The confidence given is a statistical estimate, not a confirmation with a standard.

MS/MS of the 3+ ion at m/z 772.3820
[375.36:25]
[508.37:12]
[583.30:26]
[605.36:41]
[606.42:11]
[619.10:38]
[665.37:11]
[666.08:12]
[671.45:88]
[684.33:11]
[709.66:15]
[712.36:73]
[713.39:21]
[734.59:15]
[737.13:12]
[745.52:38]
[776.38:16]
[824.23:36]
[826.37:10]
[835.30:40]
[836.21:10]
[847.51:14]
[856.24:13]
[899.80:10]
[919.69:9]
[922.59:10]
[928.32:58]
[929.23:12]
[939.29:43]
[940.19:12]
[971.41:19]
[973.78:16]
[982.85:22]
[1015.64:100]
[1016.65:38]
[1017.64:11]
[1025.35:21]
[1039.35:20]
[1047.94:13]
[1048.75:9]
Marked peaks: y3 at 375.36, y5 at 605.36, y5 M+1 at 606.42, y17+++ at 619.10, y12++ or y18-H2O+++ at 665.37, y18+++ at 671.45, y19+++ at 709.66, y6 at 734.59, b6 at 776.38, y15++ at 835.30, y7 at 847.51, b15++ at 856.24, y16++ at 899.80, y17++ at 928.32, y9 at 1015.64, y9 M+1 at 1016.65
What it could be:
#1 [+42.0106]-M[+15.9949]DRGEEPLSARPALETESLR (prob. 99%)
Chemical formula: C95H159N29O36S
Bonds covered: 11 of 19
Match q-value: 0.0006
Precursor neutral mass: 2314.124 Da
Order not shown by the fragments: P7-R11, P12-A13, T16-E17, S18-R20

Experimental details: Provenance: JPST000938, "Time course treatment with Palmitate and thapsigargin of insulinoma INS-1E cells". This sample is of Rattus rattus origin. Protease: trypsin. The spectra come from LTQ Orbitrap Velos, and fragmentation was by CID. The fragment scans are low resolution (about ±0.5 m/z).